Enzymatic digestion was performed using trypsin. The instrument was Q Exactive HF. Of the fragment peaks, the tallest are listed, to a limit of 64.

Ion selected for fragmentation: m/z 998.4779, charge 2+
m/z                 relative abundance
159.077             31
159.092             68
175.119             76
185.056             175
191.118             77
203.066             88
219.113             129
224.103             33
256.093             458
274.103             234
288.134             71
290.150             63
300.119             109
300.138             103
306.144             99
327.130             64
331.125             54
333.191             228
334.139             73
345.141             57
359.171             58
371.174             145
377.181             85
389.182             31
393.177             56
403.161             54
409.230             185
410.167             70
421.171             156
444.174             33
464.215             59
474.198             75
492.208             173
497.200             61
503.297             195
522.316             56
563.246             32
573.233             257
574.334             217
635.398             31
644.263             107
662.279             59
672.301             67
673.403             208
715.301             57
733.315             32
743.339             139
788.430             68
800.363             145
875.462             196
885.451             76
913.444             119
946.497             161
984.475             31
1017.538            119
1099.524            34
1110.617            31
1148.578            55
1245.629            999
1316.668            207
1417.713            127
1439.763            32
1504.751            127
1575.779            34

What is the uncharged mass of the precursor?
Applying (m/z − 1.00728) × 2 yields 1994.941 Da.

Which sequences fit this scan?
- DSAFASTAPMAASDVAGIWK, confident

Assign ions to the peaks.
| m/z | ion |
|---|---|
| 159.077 | internal SA |
| 159.092 | imm(W) |
| 185.056 | b2-H2O |
| 191.118 | internal AF-CO |
| 203.066 | b2 |
| 219.113 | internal AF |
| 256.093 | b3-H2O |
| 274.103 | b3 |
| 288.134 | internal SAF-H2O |
| 290.150 | internal AFA |
| 300.138 | internal APM |
| 306.144 | internal SAF |
| 333.191 | y2 |
| 345.141 | internal AASD |
| 371.174 | internal APMA |
| 377.181 | internal SAFA |
| 393.177 | a4 |
| 403.161 | b4-H2O |
| 421.171 | b4 |
| 464.215 | a5 |
| 474.198 | b5-H2O |
| 492.208 | b5 |
| 503.297 | y4 |
| 573.233 | internal PMAASD |
| 574.334 | y5 |
| 662.279 | b7-H2O |
| 673.403 | y6 |
| 733.315 | b8-H2O |
| 788.430 | y7 |
| 875.462 | y8 |
| 946.497 | y9 |
| 1017.538 | y10 |
| 1148.578 | y11 |
| 1245.629 | y12 |
| 1316.668 | y13 |
| 1417.713 | y14 |
| 1504.751 | y15 |
| 1575.779 | y16 |